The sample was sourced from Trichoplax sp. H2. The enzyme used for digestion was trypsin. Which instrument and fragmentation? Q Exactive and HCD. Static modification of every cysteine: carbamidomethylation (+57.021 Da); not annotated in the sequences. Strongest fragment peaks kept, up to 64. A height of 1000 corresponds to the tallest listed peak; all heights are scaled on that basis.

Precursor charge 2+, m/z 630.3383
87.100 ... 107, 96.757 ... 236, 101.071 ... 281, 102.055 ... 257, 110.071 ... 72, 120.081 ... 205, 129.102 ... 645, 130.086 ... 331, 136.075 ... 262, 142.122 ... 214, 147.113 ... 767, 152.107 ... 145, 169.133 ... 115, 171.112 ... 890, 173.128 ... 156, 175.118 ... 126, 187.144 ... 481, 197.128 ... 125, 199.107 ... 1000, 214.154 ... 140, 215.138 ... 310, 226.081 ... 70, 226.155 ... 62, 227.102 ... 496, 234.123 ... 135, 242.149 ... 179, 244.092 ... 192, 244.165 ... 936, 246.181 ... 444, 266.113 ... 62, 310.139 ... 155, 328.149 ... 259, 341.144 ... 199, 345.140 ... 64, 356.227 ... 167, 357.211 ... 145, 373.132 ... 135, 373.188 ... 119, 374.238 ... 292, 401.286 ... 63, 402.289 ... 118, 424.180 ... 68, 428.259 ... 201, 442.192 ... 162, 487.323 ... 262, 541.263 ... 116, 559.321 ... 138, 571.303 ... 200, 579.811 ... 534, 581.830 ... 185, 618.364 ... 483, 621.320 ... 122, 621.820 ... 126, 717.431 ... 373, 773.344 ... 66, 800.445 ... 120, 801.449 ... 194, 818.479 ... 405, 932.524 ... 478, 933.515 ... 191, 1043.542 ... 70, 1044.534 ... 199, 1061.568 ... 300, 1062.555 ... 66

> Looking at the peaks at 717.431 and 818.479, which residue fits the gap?
It works out to 101.048, which fits threonine (T) (residue mass 101.048).

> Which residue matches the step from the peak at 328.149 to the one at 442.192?
The gap equals 114.043 and corresponds to asparagine (N), which has a residue mass of 114.043.

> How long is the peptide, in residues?
11 residues in total.

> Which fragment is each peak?
ion	m/z
imm Q	101.071
imm E	102.055
y1-H2O	129.102
y1-NH3	130.086
y1	147.113
a2	171.112
b2	199.107
int(LQ-CO)	214.154
int(EN-H2O)	226.081
int(PE)	227.102
int(LQ)	242.149
int(EN)	244.092
y2	246.181
b3-H2O	310.139
b3	328.149
int(PEN)	341.144
int(ENT)	345.140
y3-H2O	356.227
y3-NH3	357.211
int(MLQ)	373.188
y3	374.238
b4-H2O	424.180
b4	442.192
y4	487.323
int(PENTV)	541.263
y10-NH3++	571.303
y10++	579.811
y5	618.364
prec-NH3++	621.820
y6	717.431
b7	773.344
y7-NH3	801.449
y7	818.479
y8	932.524
y9-NH3	1044.534
y9	1061.568

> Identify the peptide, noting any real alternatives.
1) TPENTVMLQVK	99%

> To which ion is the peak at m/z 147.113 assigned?
m/z 147.113 is identified as y1, representing the last residue (K), charge 1+.

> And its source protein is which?
HP domain-containing protein (TRIADDRAFT_54421, B3RRZ6, Trichoplax adhaerens), residues 713 to 723.

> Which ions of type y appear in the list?
y1, y2, y3, y4, y5, y6, y7, y8, y9 and y10.

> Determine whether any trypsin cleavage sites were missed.
None were missed.